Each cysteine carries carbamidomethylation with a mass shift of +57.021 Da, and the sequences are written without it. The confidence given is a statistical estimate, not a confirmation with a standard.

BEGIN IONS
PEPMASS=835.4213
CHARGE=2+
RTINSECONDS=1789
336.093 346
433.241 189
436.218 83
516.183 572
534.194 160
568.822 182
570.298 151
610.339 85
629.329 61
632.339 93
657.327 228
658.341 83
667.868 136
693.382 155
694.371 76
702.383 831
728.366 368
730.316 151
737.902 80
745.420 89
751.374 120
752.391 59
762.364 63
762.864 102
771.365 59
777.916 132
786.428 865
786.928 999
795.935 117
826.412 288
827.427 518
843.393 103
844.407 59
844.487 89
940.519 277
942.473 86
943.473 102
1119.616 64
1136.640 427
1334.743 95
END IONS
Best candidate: PAS[Phospho]PTPVIVASHTANK (very high, 98%)
Mods: phosphorylation on S3; Elemental formula: C70H117N20O25P; Mass error: +2.6 ppm; Explained intensity: 91%; Protein match: Coatomer subunit beta' (COPB2, P35606); Residues: 857-872; Protein's organism: Homo sapiens; Precursor neutral mass: 1668.828 Da
Annotated peaks: {"336.093": "b3", "433.241": "y4", "436.218": "b5-H3PO4", "516.183": "b5-H2O", "534.194": "b5", "568.822": "y11^2+", "570.298": "y5", "610.339": "y12-H2O^2+", "632.339": "b7-H3PO4", "657.327": "y6", "667.868": "y13^2+", "702.383": "y14-H3PO4^2+", "728.366": "y7", "730.316": "b7", "737.902": "y15-H3PO4^2+", "745.420": "b8-H3PO4", "751.374": "y14^2+", "762.364": "b15^2+", "762.864": "b15^2+ 13C", "786.428": "prec-H3PO4^2+", "786.928": "prec-H3PO4^2+ 13C", "826.412": "prec-H2O^2+", "827.427": "y8", "843.393": "b8", "844.487": "b9-H3PO4", "940.519": "y9", "942.473": "b9", "943.473": "b9 13C", "1119.616": "y11-NH3", "1136.640": "y11", "1334.743": "y13"}

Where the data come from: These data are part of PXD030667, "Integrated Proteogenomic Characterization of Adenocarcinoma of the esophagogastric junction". Source species: Homo sapiens. Tissue ground in liquid nitrogen, Triton X-100 lysis, TCA precipitation, trypsin digestion; IMAC phosphopeptide enrichment for phosphoproteome; nanoElute nanoLC on 25 cm C18 column, timsTOF Pro in PASEF mode. The enzyme used for digestion was trypsin.